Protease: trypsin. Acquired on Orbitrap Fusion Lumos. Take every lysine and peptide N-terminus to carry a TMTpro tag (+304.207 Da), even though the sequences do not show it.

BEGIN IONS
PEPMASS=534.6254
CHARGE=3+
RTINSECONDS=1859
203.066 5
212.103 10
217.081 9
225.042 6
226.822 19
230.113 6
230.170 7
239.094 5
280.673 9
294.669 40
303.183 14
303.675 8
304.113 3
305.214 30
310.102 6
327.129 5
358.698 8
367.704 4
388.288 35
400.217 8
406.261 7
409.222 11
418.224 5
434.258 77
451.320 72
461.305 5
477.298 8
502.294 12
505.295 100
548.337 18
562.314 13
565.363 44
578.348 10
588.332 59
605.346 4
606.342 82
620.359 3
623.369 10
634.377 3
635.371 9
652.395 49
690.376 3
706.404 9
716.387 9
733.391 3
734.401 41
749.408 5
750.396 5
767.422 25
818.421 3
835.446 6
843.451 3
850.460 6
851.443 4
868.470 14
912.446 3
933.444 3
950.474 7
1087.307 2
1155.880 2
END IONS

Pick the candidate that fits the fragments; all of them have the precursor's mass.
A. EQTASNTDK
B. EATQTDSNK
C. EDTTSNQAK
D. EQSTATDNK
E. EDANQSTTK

Chosen: B (EATQTDSNK).

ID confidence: very strong, 99%
Fragment annotation:
- 203.066: int DS
- 212.103: int TQ-18
- 217.081: int TD
- 230.113: int TQ
- 304.113: int TDS
- 305.214: cleaved tag
- 406.261: a1
- 434.258: b1
- 451.320: y1
- 477.298: a2
- 505.295: b2
- 548.337: y2-17
- 565.363: y2
- 578.348: a3
- 588.332: b3-18
- 606.342: b3
- 635.371: y3-17
- 652.395: y3
- 706.404: a4
- 716.387: b4-18
- 734.401: b4
- 749.408: y4-18
- 750.396: y4-17
- 767.422: y4
- 818.421: b5-17
- 835.446: b5
- 850.460: y5-18
- 851.443: y5-17
- 868.470: y5
- 933.444: b6-17
- 950.474: b6